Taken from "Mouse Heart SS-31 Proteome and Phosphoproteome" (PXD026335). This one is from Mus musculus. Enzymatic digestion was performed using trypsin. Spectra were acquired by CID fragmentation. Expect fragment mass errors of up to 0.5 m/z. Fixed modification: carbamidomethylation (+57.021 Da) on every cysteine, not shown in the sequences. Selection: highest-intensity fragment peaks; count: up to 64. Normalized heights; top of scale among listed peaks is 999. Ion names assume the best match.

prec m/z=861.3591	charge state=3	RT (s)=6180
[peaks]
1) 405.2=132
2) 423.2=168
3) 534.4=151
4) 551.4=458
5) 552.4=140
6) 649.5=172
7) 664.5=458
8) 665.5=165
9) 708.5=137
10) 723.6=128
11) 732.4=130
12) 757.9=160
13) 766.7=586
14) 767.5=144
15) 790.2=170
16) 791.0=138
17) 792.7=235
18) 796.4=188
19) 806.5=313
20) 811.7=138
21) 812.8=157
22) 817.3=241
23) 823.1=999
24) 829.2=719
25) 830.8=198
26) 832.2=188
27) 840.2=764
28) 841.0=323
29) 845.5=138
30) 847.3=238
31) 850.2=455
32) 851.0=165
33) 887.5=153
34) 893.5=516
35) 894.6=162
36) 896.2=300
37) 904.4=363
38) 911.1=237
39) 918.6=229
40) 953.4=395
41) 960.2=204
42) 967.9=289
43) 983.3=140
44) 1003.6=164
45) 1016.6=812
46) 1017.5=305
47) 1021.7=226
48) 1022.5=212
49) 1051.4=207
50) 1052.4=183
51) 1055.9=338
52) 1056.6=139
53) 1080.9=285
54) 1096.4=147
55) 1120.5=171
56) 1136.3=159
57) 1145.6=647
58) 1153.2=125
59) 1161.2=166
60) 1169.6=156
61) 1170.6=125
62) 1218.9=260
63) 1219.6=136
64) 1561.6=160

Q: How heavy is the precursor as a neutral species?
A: 2581.055 Da, from (m/z − 1.00728) × 3.

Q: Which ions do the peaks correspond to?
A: 423.2 -> y3, 551.4 -> y4, 664.5 -> y5, 893.5 -> y7, 1021.7 -> y8, 649.5 -> y10++, 766.7 -> y12++, 840.2 -> y13++, 904.4 -> b8, 1051.4 -> b9, 1561.6 -> b13, 845.5 -> b14++, 896.2 -> b15++, 960.2 -> b16++, 1016.6 -> b17++, 1218.9 -> b20++, 1003.6 -> y8-H2O, 806.5 -> b8-H3PO4, 953.4 -> b9-H3PO4, 1120.5 -> b10-H2O, 732.4 -> b13-H3PO4++, 796.4 -> b14-H3PO4++, 911.1 -> b16-H3PO4++, 967.9 -> b17-H3PO4++, 1096.4 -> b19-H3PO4++, 1136.3 -> b19-H2O++, 1169.6 -> b20-H3PO4++, 552.4 -> y4 M+1, 665.5 -> y5 M+1, 894.6 -> y7 M+1

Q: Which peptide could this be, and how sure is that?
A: IEGGS(ph)S(ph)NVFSM(ox)FEQTQIQEFK
Reliability: 0.98
Other candidates: none in contention

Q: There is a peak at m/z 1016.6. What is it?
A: At m/z 1016.6 the ion is b17++, which denotes the first 17 residues (IEGGSSNVFSMFEQTQI), charge 2+.